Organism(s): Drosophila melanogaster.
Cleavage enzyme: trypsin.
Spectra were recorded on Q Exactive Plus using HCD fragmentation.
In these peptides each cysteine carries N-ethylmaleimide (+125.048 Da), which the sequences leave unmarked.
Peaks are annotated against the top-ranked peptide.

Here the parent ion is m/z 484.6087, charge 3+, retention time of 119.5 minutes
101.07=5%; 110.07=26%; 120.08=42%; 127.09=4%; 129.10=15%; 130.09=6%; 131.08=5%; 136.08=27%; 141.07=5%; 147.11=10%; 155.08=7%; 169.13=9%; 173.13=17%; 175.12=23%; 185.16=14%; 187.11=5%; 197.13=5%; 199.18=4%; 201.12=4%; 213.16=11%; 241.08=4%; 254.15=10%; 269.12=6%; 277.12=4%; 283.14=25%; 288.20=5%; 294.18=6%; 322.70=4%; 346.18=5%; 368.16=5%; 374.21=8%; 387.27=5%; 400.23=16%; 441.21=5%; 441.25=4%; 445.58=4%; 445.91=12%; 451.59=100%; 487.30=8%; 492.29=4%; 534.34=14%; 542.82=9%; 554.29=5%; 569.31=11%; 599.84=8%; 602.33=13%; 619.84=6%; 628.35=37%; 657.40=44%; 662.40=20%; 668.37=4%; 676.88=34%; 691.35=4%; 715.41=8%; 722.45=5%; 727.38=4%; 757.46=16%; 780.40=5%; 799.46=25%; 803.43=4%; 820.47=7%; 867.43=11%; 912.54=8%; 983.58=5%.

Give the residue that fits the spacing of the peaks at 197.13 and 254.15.
The match is glycine (G): gap 57.02, residue mass 57.02.

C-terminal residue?
Arginine, written R.

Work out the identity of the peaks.
101.07 = immonium Q, 110.07 = immonium H, 120.08 = immonium F, 169.13 = a2, 175.12 = y1, 197.13 = b2, 254.15 = b3, 269.12 = internal-PGN, 387.27 = y3, 400.23 = y6^2, 441.21 = internal-PGNTA, 451.59 = y12^3, 492.29 = y8^2, 534.34 = y4, 542.82 = y9^2, 554.29 = internal-PGNTAI, 599.84 = y10^2, 619.84 = y11-NH3^2, 628.35 = y11^2, 662.40 = y5, 668.37 = y12-NH3^2, 676.88 = y12^2, 799.46 = y6, 912.54 = y7, 983.58 = y8

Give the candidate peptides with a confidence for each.
1. VPGNTAIHQFLVR (prob. 99%)